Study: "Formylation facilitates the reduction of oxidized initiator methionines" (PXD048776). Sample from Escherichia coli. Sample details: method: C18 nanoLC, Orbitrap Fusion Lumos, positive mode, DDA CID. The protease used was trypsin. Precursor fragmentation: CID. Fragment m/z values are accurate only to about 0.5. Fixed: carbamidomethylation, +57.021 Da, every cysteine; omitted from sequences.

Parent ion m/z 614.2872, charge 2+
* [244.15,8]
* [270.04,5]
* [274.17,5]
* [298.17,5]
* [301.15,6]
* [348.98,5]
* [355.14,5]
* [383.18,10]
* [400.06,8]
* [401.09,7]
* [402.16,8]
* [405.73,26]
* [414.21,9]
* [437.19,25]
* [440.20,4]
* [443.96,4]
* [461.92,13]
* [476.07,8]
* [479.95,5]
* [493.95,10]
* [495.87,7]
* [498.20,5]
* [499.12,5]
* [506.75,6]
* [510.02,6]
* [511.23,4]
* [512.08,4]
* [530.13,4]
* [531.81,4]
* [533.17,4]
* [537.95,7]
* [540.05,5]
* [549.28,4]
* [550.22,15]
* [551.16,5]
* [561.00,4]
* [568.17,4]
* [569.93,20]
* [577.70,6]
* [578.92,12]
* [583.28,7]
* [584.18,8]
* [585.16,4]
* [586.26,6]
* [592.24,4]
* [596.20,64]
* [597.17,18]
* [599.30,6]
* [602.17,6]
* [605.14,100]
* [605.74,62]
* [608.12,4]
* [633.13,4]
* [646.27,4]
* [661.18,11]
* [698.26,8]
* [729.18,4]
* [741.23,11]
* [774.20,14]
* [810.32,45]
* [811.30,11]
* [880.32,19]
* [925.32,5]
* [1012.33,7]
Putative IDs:
- QSSDPYIM(diox)VR | highly likely
Chemical formula: C51H82N14O19S; Theoretical neutral mass: 1226.5601 Da; Precursor error: -0.2 ppm; Share of listed intensity explained: 38%; Precursor neutral mass: 1226.560 Da; Residues the ladder does not order: Q1-S2, P5-Y6, V9-R10
Identified fragments: 274.17 -> y2; 400.06 -> b4-H2O; 405.73 -> y6++; 437.19 -> y3; 533.17 -> y4-NH3; 550.22 -> y4; 551.16 -> y4 13C; 605.14 -> precursor-H2O++; 661.18 -> b6-NH3; 774.20 -> b7-NH3; 810.32 -> y6; 811.30 -> y6 13C; 925.32 -> y7; 1012.33 -> y8